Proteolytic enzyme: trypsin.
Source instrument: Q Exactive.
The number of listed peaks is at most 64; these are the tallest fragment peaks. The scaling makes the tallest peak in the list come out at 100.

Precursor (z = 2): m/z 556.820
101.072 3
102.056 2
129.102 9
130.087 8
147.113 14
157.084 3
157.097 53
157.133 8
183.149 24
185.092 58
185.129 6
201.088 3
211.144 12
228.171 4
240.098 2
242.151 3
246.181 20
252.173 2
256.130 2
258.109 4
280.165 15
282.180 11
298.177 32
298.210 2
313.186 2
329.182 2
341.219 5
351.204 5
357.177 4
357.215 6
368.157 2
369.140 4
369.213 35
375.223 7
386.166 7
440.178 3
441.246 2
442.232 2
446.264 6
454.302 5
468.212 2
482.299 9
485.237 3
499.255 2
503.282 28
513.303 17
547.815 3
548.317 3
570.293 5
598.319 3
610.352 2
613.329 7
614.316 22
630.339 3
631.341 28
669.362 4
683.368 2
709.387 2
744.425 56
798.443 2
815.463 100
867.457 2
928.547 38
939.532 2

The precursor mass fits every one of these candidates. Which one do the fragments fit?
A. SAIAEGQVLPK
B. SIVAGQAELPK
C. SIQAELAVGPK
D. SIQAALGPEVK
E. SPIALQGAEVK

Option E, SPIALQGAEVK. Totals of matched b and y ions: 2 for A, 2 for B, 4 for C, 7 for D and 16 for E.

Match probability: 99%
Peak assignments: 815.463 = y8, 185.092 = b2, 744.425 = y7, 157.097 = a2, 928.547 = y9, 369.213 = b4, 298.177 = b3, 631.341 = y6, 503.282 = y5, 183.149 = PI-CO internal, 614.316 = y6-NH3, 246.181 = y2, 513.303 = y10^2, 280.165 = b3-H2O, 147.113 = y1, 211.144 = PI internal, 282.180 = PIA internal, 129.102 = y1-H2O, 482.299 = b5, 130.087 = y1-NH3, 157.133 = IA-CO internal, 613.329 = y6-H2O, 386.166 = QGAE internal, 375.223 = y3, 185.129 = IA internal, 446.264 = y4, 357.215 = y3-H2O, 351.204 = b4-H2O, 454.302 = a5, 341.219 = a4, 258.109 = GAE internal, 357.177 = GAEV internal, 228.171 = y2-H2O, 201.088 = AE internal, 548.317 = precursor-H2O^2 isotope, 101.072 = Imm-Q, 547.815 = precursor-H2O^2, 242.151 = LQ internal, 313.186 = ALQ internal, 867.457 = b9, 798.443 = y8-NH3, 240.098 = GAE-H2O internal, 298.210 = IAL internal, 610.352 = b6, 102.056 = Imm-E